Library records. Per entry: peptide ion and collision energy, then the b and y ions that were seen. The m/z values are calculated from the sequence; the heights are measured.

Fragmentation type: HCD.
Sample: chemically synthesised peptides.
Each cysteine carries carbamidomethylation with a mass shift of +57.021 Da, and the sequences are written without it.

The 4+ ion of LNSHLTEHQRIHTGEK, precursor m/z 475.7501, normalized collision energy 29
147.1128  18 (y(1)),
228.1343  14 (b(2)),
315.1663  3 (b(3)),
333.1768  5 (y(3)),
369.2002  8 (y(9)^3),
398.2034  3 (b(7)^2),
434.2245  10 (y(4)),
445.8970  4 (y(11)^3),
452.2252  7 (b(4)),
466.7329  6 (b(8)^2),
483.5917  7 (y(12)^3),
484.7672  10 (y(8)^2),
523.2745  5 (b(13)^3),
529.2780  53 (y(13)^3),
542.2816  6 (b(14)^3),
553.2967  18 (y(9)^2),
558.2886  78 (y(14)^3),
565.3093  2 (b(5)),
571.2834  5 (y(5)),
585.2958  23 (b(15)^3),
596.3030  100 (y(15)^3),
608.8127  5 (b(10)^2),
617.8180  8 (y(10)^2),
668.3419  31 (y(11)^2),
724.8839  39 (y(12)^2),
793.4133  8 (y(13)^2),
795.3995  2 (b(7))

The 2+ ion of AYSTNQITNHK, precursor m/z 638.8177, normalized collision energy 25
147.1128  8 (y(1)),
235.1077  30 (b(2)),
284.1717  9 (y(2)),
322.1397  9 (b(3)),
398.2146  11 (y(3)),
423.1874  1 (b(4)),
427.7276  5 (y(7)^2),
478.2514  18 (y(8)^2),
499.2623  28 (y(4)),
521.7675  100 (y(9)^2),
537.2303  3 (b(5)),
603.2991  29 (y(10)^2),
612.3464  19 (y(5)),
665.2889  5 (b(6)),
740.4050  12 (y(6)),
778.3730  4 (b(7)),
854.4479  23 (y(7)),
879.4207  1 (b(8)),
955.4955  20 (y(8)),
993.4636  1 (b(9)),
1042.5276  53 (y(9)),
1130.5225  5 (b(10))

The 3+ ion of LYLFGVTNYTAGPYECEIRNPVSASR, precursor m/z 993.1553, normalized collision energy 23
175.1190  1 (y(1)),
277.1547  56 (b(2)),
390.2387  39 (b(3)),
420.2201  1 (y(4)),
443.7463  1 (y(8)^2),
500.2883  2 (y(9)^2),
537.3071  8 (b(4)),
564.8096  1 (y(10)^2),
594.3286  8 (b(5)),
616.3413  1 (y(6)),
644.8250  3 (y(11)^2),
693.3970  20 (b(6)),
709.3463  2 (y(12)^2),
794.4447  5 (b(7)),
839.4043  13 (y(14)^2),
867.9150  45 (y(15)^2),
903.4336  29 (y(16)^2),
908.4876  3 (b(8)),
953.9575  49 (y(17)^2),
1035.4891  32 (y(18)^2),
1071.5509  5 (b(9)),
1092.5106  38 (y(19)^2),
1143.0344  100 (y(20)^2),
1172.5986  2 (b(10)),
1192.5686  21 (y(21)^2),
1221.0793  64 (y(22)^2),
1243.6357  1 (b(11)),
1294.6135  35 (y(23)^2),
1300.6572  1 (b(12)),
1351.1555  13 (y(24)^2)